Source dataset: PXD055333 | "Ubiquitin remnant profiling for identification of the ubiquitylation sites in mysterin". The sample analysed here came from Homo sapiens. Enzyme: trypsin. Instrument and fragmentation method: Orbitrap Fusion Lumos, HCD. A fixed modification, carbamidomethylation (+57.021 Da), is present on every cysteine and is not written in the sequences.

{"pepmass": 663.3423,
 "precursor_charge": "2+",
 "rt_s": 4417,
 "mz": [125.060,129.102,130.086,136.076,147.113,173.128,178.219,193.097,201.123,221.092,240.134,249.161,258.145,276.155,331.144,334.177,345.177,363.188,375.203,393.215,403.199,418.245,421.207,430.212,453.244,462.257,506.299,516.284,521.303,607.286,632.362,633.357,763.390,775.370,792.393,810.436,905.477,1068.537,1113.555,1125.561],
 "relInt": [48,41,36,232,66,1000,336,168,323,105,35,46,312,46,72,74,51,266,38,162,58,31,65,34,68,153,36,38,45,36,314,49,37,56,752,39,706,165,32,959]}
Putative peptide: SLGYLCGLVSEK
P(correct): 99%
Calculated monoisotopic mass: 1324.6697 Da
Error: +0.3 ppm
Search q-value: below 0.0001
Taxon: Homo sapiens
Measured neutral mass: 1324.670 Da
Order not fixed by the main ion series: S1-L2, G7-L8
Explained peaks:
173.128	a2
1125.561	y10
792.393	y7
905.477	y8
201.123	b2
632.362	y6
258.145	b3
363.188	y3
136.076	immonium Y
193.097	GY-CO internal
1068.537	y9
393.215	a4
462.257	y4
221.092	GY internal
334.177	LGY internal
331.144	LCG internal
453.244	y8^2
147.113	y1
421.207	b4
403.199	b4-H2O
775.370	y7-NH3
345.177	y3-H2O
276.155	y2
129.102	y1-H2O
516.284	b5-H2O
130.086	y1-NH3
240.134	b3-H2O
430.212	CGLV internal